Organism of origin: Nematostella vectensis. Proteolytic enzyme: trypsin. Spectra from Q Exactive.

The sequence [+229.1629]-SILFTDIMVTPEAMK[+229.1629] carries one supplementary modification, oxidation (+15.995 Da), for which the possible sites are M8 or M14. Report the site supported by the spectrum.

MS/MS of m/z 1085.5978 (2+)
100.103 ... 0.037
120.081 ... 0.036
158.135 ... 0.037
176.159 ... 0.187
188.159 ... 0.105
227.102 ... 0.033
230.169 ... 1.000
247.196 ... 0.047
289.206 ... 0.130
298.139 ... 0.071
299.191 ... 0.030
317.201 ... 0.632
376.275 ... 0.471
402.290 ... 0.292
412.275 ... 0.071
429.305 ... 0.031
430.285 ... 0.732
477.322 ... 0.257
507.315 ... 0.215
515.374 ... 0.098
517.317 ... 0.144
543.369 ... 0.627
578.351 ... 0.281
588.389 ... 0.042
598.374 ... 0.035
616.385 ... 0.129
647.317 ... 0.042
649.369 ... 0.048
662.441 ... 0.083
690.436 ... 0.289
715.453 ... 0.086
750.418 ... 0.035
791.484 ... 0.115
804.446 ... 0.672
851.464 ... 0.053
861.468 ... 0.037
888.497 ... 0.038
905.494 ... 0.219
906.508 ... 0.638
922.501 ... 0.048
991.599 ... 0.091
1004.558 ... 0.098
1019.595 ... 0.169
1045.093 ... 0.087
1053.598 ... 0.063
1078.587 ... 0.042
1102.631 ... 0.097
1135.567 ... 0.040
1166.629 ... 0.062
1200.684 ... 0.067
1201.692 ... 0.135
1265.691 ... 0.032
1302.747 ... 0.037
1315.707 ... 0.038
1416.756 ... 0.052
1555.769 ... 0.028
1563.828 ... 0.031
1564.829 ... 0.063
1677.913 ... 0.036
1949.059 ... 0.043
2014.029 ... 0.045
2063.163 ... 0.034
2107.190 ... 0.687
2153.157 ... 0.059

It is on M8, making the peptide [+229.1629]-SILFTDIM[+15.9949]VTPEAMK[+229.1629]. Putting the modification on M8 matches y3+ at 578.351, y5+ at 804.446 and y6+ at 905.494; putting it on M14 does not.

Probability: 99%
Annotated peaks:
mz,ion
120.081,imm. F
227.102,internal PE
230.169,cleaved tag
289.206,a1+
298.139,internal PEA
317.201,b1+
376.275,y1+
402.290,a2+
412.275,b2-H2O+
430.285,b2+
507.315,y2+
515.374,a3+
543.369,b3+
578.351,y3+
662.441,a4+
690.436,b4+
791.484,b5+
804.446,y5+
888.497,b6-H2O+
905.494,y6+
906.508,b6+
991.599,a7+
1004.558,y7+
1019.595,b7+
1053.598,precursor-CH4SO++
1102.631,b8-CH4SO+
1166.629,b8+
1200.684,y9-CH4SO+
1201.692,b9-CH4SO+
1265.691,b9+
1302.747,b10-CH4SO+
1315.707,y10-CH4SO+
1416.756,y11-CH4SO+
1563.828,y12-CH4SO+